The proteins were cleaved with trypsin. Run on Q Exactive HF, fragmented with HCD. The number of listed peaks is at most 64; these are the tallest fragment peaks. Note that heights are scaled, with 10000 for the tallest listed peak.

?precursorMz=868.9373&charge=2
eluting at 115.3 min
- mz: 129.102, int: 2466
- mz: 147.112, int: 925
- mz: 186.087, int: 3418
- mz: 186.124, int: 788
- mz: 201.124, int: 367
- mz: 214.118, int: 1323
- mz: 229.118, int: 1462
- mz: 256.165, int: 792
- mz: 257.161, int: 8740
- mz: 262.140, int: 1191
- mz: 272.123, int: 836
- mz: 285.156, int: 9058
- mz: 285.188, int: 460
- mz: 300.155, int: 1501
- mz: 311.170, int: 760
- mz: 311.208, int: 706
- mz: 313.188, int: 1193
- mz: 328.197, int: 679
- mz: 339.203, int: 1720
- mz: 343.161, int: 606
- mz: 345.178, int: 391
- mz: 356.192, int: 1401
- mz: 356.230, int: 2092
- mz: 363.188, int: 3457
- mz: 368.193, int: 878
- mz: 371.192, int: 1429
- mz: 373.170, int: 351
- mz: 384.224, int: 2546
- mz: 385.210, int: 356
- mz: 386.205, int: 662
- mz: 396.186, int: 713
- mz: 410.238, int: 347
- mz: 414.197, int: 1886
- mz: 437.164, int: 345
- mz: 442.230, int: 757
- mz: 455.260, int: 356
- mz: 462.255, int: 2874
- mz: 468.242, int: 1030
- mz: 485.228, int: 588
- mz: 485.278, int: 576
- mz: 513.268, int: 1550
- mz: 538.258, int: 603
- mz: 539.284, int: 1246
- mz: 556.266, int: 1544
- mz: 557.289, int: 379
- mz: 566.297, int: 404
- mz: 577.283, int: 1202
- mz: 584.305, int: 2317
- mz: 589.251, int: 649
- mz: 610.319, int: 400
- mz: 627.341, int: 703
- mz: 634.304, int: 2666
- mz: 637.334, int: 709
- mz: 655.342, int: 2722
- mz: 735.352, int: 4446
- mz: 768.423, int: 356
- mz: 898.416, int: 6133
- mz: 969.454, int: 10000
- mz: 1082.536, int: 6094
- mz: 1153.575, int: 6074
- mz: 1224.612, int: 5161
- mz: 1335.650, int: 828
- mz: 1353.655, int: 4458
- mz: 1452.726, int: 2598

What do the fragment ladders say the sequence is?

Neutral mass 1735.860 Da (precursor m/z 868.9373, 2+).

Here is the y series, read from the C-terminus and starting from water plus a proton (19.018):
y1 147.112: +128.094 = K
y2 262.140: +115.028 = D
y3 363.188: +101.048 = T
y4 462.255: +99.067 = V
y5 577.283: +115.028 = D
y6 634.304: +57.021 = G
y7 735.352: +101.048 = T
y8 898.416: +163.064 = Y
y9 969.454: +71.038 = A
y10 1082.536: +113.082 = L/I
y11 1153.575: +71.039 = A
y12 1224.612: +71.037 = A
y13 1353.655: +129.043 = E
y14 1452.726: +99.071 = V
Gap between the last y ion and the whole peptide (MH+): 284.14 = a gap consistent with F + H, or Q + R

b ladder as read from the N-terminus, with a proton (1.007) as the base:
b? 186.087: +185.080 = a gap consistent with A + N, or G + Q
b? 285.156: +99.069 = V
b? 384.224: +99.068 = V
b? 513.268: +129.044 = E
b? 584.305: +71.037 = A
b? 655.342: +71.037 = A
b? 768.423: +113.081 = L/I

What the steps support is [185.080 Da]VVEAALAYTGDVTDK; they leave the rest open. Each L may be isoleucine.

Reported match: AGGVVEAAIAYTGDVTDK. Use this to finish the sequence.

Gap 185.080 -> AGG (185.080)
The whole peptide comes to 1735.863 Da, against 1735.860 measured.

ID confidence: 99%
Annotated peaks:
y(9): 969.454
b(4): 285.156
a(4): 257.161
y(8): 898.416
y(10): 1082.536
y(11): 1153.575
y(12): 1224.612
y(13): 1353.655
y(7): 735.352
y(3): 363.188
b(3): 186.087
y(4): 462.255
b(8): 655.342
y(6): 634.304
y(14): 1452.726
b(5): 384.224
y(1)-18: 129.102
b(7): 584.305
a(5): 356.230
b(6): 513.268
VEA internal: 300.155
VE internal: 229.118
VEAA internal: 371.192
GGV internal: 214.118
y(5): 577.283
GGVV internal: 313.188
y(2): 262.140
y(1): 147.112
EAA internal: 272.123
y(13)-18: 1335.650
GVV internal: 256.165
b(8)-18: 637.334
y(9)^2+: 485.228
b(7)-18: 566.297
y(3)-18: 345.178
VT internal: 201.124
GVVE internal: 385.210
b(9): 768.423
TGDV internal: 373.170
YTGD internal: 437.164